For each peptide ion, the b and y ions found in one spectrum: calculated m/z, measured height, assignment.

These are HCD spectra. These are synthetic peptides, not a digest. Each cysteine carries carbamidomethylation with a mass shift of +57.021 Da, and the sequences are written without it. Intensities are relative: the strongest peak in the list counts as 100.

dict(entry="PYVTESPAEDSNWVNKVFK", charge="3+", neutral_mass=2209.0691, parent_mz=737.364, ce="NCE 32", mass=[1749.84,1620.80,1533.77,1436.72,1365.68,1290.55,1236.64,1176.51,1121.61,1089.47,1057.02,1034.58,975.48,974.45,925.95,920.54,909.42,875.43,845.40,810.90,767.39,734.46,718.86,683.34,677.31,635.39,618.82,590.28,561.31,521.34,517.79,461.24,460.77,393.25,360.19,294.18,261.12,147.11], rel=[1,4,15,5,8,4,13,2,14,2,3,8,15,3,18,14,1,7,6,25,46,22,4,3,16,23,3,8,5,8,2,6,3,15,23,35,100,16], assignment=["y15","y14","y13","y12","y11","b12","y10","b11","y9","b10","y18++","y8","y17++","b9","y16++","y7","b16++","y15++","b8","y14++","y13++","y6","y12++","y11++","b6","y5","y10++","b5","y9++","y4","y8++","b4","y7++","y3","b3","y2","b2","y1"])

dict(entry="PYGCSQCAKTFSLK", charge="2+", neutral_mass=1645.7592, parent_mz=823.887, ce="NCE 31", mass=[1549.71,1500.66,1386.65,1329.63,1300.54,1169.60,1153.48,1082.57,1052.43,954.51,924.33,853.30,794.48,775.36,750.83,723.44,693.83,693.27,665.32,650.78,595.34,585.30,577.24,565.21,494.30,478.18,347.23,318.14,261.12,260.20,147.11], rel=[14,4,62,18,12,45,9,16,16,39,18,10,28,85,5,24,100,14,20,4,46,9,3,8,30,29,51,44,56,28,41], assignment=["y13","b13","y12","y11","b11","y10","b10","y9","b9","y8","b8","b7","y7","y13++","b13++","y6","y12++","b6","y11++","b11++","y5","y10++","b10++","b5","y4","b4","y3","b3","b2","y2","y1"])

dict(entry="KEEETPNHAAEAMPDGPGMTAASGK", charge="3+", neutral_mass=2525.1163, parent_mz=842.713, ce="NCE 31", mass=[1490.66,1438.63,1307.59,1290.58,1219.54,1088.50,1070.48,991.45,965.43,931.40,876.42,828.37,819.40,719.82,654.30,645.79,618.78,617.28,610.28,554.26,544.76,534.29,518.74,483.22,433.24,362.20,291.17,204.13], rel=[7,16,10,6,12,100,13,13,9,6,47,10,17,22,94,17,40,8,16,19,48,9,24,21,5,6,6,6], assignment=["y16","b13","b12","y14","y13","y12","y22++","y11","b8","b18++","y10","b7","y9","b13++","b12++","y14++","b11++","b5","y13++","b10++","y12++","y6","b9++","b8++","y5","y4","y3","y2"])

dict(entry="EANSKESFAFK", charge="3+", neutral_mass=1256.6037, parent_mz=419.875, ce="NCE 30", mass=[943.49,856.46,728.36,599.32,564.79,529.27,512.29,472.25,428.73,365.22,294.18,256.65,201.09,183.11,147.11], rel=[7,7,60,43,7,23,37,32,20,100,88,9,2,6,78], assignment=["y8","y7","y6","y5","y10++","y9++","y4","y8++","y7++","y3","y2","y4++","b2","y3++","y1"])

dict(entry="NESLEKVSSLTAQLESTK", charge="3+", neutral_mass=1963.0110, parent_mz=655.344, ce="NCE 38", mass=[1263.68,1164.61,1077.58,990.55,974.48,887.45,877.46,800.41,776.41,705.38,696.39,577.32,573.25,464.24,444.21,335.19,331.12,248.16,244.09,147.11], rel=[18,40,15,14,9,10,81,19,85,63,14,89,19,68,3,98,24,36,100,33], assignment=["y12","y11","y10","y9","b9","b8","y8","b7","y7","y6","y13++","y5","b5","y4","b4","y3","b3","y2","b2","y1"])

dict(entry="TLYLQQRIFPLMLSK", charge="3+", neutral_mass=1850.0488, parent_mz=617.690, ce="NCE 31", mass=[1016.59,948.56,903.50,875.51,835.47,818.97,737.43,688.41,680.89,616.86,591.35,552.83,508.80,478.27,452.26,378.20,347.23,344.71,234.14,215.14,147.11], rel=[1,1,1,6,4,100,28,13,15,6,1,2,1,5,1,4,7,2,14,27,9], assignment=["b8","y8","b7","y14++","y7","y13++","y12++","y6","y11++","y10++","y5","y9++","b8++","y4","b7++","b3","y3","y6++","y2","b2","y1"])

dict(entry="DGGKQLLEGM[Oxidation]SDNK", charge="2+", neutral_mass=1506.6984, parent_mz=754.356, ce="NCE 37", mass=[1247.56,1150.54,1132.53,1022.48,909.40,898.46,841.44,796.31,712.40,667.27,610.25,599.31,486.23,463.21,376.18,358.17,261.16,230.08,173.06,147.11], rel=[4,8,5,27,34,8,10,27,19,38,5,47,77,39,21,32,100,11,13,22], assignment=["b12","y10","b11","y9","y8","b9","b8","y7","b7","y6","y5","b6","b5","y4","y3","b4","y2","b3","b2","y1"])